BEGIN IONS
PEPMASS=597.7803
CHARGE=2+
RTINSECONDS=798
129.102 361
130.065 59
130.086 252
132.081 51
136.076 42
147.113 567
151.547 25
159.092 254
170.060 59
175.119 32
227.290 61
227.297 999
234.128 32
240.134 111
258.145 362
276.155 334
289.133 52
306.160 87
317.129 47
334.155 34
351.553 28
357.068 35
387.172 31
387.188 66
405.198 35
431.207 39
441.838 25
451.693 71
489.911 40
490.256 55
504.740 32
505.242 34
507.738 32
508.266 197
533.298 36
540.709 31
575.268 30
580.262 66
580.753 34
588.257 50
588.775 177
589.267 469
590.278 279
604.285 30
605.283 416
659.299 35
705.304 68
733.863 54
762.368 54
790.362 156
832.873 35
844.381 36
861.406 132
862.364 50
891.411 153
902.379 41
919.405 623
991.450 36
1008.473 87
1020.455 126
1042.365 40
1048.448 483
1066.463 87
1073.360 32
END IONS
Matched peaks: 147.113 y1 +K, 276.155 y2 +E, 405.198 y3 +E, 590.278 y5 +GQ, 705.304 y6 +N[+0.9840], 861.406 y7 +R, 431.207 y7(2+), 1008.473 y8 +F, 504.740 y8(2+), 334.155 b2 +WF, 490.256 b3 +R, 605.283 b4 +N[+0.9840], 790.362 b6 +GQ, 919.405 b7 +E, 1048.448 b8 +E, 129.102 y1-H2O, 130.086 y1-NH3, 258.145 y2-H2O, 387.188 y3-H2O, 844.381 y7-NH3, 991.450 y8-NH3, 588.257 b4-NH3, 387.172 b6-NH3(2+), 902.379 b7-NH3, 451.693 b7-NH3(2+), 306.160 a2, 762.368 a6, 891.411 a7, 1020.455 a8, 588.775 prec-H2O(2+), 589.267 prec-NH3(2+), 159.092 imm. W, 505.242 y8(2+) isotope
Putative peptide: WFRN[+0.9840]GQEEK 0.99
PTMs: deamidation on N4
Precursor mass error: -0.4 ppm
Matched intensity: 71%
Cleavages seen: 7 of 8
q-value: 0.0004
Neutral mass: 1193.546 Da

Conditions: Sampled organism(s): Homo sapiens. enzyme=trypsin. Recorded with HCD fragmentation (instrument: Orbitrap Exploris 480).